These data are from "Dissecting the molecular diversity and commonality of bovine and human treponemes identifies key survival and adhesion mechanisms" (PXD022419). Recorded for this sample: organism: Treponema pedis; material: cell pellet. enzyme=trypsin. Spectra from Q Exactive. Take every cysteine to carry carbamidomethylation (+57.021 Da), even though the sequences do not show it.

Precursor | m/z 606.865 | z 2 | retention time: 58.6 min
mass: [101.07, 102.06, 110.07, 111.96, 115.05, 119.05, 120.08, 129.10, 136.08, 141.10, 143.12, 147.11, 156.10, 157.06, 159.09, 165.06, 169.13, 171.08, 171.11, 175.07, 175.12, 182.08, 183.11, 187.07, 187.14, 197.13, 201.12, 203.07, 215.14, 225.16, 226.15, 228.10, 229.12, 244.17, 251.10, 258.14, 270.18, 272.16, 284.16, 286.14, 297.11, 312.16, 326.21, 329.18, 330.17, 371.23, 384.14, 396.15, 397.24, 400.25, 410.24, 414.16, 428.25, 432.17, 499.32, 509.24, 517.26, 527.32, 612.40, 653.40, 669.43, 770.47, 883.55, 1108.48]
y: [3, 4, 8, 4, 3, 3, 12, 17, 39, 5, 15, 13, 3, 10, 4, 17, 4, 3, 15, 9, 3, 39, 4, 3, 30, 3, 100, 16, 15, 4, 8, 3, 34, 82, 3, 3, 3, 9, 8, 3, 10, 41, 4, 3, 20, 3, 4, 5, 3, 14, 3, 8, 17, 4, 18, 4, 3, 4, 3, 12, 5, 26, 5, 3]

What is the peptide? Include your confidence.
DLTITGIVGVPK
Confidence: 0.99

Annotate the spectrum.
a2	201.12
y2	244.17
b3-H2O	312.16
b2	229.12
int LT-CO	187.14
y8	770.47
b3	330.17
y5	499.32
y1-H2O	129.10
int GI-CO	143.12
int LT	215.14
int GI	171.11
y4	400.25
y1	147.11
int ITG	272.16
y2-H2O	226.15
y7	669.43
y9	883.55
int VP-CO	169.13
y3-NH3	326.21
int VP	197.13
int TGIV	371.23
int GIV	270.18
y6	612.40

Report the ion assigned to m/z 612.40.
The ion y6 accounts for m/z 612.40: the last 6 residues (IVGVPK), charge 1+.

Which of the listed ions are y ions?
y1, y2, y4, y5, y6, y7, y8 and y9.